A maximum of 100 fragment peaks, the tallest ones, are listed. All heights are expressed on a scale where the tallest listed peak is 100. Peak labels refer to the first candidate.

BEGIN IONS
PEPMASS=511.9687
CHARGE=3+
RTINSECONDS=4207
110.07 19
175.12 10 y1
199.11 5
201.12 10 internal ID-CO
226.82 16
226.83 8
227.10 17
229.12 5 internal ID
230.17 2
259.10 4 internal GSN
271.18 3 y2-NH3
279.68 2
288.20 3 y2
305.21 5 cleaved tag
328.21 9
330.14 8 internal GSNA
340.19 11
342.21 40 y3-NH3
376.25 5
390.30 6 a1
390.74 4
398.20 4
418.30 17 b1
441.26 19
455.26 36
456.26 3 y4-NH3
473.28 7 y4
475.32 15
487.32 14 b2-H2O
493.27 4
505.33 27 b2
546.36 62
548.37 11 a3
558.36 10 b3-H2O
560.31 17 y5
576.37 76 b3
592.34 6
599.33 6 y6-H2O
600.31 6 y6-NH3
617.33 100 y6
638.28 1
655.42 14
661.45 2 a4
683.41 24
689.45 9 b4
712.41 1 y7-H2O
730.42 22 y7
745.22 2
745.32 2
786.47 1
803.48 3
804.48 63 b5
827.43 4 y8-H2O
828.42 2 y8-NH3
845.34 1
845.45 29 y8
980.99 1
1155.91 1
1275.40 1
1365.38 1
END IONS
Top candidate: (+304.21)-ISAIDIGSNAIR (0.80); else (+304.21)-LSAIDIGSNAIR (0.20)
I/L variants: identical fragment masses.
Precursor neutral mass: 1532.884 Da

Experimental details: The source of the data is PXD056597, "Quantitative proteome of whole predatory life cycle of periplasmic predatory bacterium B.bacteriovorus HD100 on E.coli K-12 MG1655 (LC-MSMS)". In terms of species, the sample is from Bdellovibrio bacteriovorus HD100. Recorded for this sample: strain: HD100 and K-12 MG1655; material: cell pellet; genotype: wild type; medium: Ca/HEPES buffer. Digestion of the proteins employed trypsin. Instrument: Orbitrap Fusion Lumos.